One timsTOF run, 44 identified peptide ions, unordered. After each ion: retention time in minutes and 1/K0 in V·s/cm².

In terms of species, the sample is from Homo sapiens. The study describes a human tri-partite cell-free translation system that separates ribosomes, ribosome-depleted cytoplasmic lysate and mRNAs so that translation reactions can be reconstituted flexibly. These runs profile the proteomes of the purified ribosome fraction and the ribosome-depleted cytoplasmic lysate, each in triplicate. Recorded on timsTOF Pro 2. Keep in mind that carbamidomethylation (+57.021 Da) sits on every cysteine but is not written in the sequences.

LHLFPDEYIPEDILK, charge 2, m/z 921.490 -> 1/K0 1.150, RT 99.5 min
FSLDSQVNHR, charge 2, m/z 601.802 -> 1/K0 0.931, RT 32.6 min
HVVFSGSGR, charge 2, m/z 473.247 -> 1/K0 0.800, RT 14.8 min
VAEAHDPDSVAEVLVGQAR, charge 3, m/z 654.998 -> 1/K0 0.929, RT 68.0 min
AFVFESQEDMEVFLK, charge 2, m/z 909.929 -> 1/K0 1.142, RT 100.5 min
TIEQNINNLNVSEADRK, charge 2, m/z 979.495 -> 1/K0 1.136, RT 47.0 min
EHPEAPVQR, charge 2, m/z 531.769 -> 1/K0 0.824, RT 12.4 min
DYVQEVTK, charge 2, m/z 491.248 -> 1/K0 0.844, RT 32.1 min
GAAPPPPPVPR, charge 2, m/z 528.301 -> 1/K0 0.833, RT 39.2 min
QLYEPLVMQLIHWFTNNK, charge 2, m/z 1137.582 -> 1/K0 1.351, RT 105.5 min
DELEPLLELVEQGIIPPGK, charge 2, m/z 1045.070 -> 1/K0 1.194, RT 105.6 min
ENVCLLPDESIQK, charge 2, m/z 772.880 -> 1/K0 1.016, RT 64.6 min
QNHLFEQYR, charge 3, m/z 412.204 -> 1/K0 0.708, RT 30.9 min
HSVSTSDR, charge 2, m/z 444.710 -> 1/K0 0.757, RT 5.7 min
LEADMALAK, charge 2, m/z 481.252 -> 1/K0 0.823, RT 44.5 min
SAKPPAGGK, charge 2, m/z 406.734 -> 1/K0 0.792, RT 5.6 min
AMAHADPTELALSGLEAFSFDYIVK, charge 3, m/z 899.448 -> 1/K0 1.139, RT 104.9 min
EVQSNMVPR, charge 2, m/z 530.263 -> 1/K0 0.842, RT 27.3 min
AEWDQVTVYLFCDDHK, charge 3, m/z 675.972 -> 1/K0 0.891, RT 92.2 min
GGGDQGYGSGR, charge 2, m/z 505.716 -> 1/K0 0.794, RT 9.0 min
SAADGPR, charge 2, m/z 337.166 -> 1/K0 0.669, RT 6.2 min
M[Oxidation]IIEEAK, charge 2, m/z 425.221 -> 1/K0 0.781, RT 19.6 min
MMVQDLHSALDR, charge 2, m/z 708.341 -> 1/K0 1.027, RT 54.7 min
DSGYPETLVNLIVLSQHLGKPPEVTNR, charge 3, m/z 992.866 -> 1/K0 1.160, RT 104.2 min
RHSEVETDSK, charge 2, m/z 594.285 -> 1/K0 0.877, RT 3.2 min
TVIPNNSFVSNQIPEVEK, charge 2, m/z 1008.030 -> 1/K0 1.157, RT 76.1 min
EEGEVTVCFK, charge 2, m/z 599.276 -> 1/K0 0.882, RT 47.1 min
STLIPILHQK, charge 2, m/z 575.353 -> 1/K0 0.930, RT 58.7 min
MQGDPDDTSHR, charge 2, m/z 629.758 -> 1/K0 0.891, RT 9.2 min
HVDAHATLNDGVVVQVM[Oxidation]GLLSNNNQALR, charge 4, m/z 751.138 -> 1/K0 1.027, RT 87.2 min
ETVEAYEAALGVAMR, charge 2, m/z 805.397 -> 1/K0 1.022, RT 82.3 min
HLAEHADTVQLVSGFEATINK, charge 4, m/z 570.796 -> 1/K0 0.885, RT 72.7 min
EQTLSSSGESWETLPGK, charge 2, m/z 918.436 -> 1/K0 1.098, RT 60.1 min
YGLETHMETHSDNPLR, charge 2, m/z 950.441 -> 1/K0 1.160, RT 41.4 min
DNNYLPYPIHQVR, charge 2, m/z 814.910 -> 1/K0 1.037, RT 63.4 min
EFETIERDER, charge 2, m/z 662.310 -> 1/K0 0.919, RT 26.9 min
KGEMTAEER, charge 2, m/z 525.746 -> 1/K0 0.854, RT 8.9 min
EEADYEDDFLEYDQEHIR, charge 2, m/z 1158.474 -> 1/K0 1.219, RT 71.4 min
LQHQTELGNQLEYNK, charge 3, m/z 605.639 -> 1/K0 0.819, RT 35.5 min
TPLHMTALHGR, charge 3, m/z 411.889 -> 1/K0 0.725, RT 25.5 min
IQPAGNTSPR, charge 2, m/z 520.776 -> 1/K0 0.844, RT 13.5 min
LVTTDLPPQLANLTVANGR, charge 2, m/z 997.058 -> 1/K0 1.162, RT 92.0 min
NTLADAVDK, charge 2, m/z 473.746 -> 1/K0 0.793, RT 28.5 min
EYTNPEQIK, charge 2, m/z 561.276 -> 1/K0 0.869, RT 27.1 min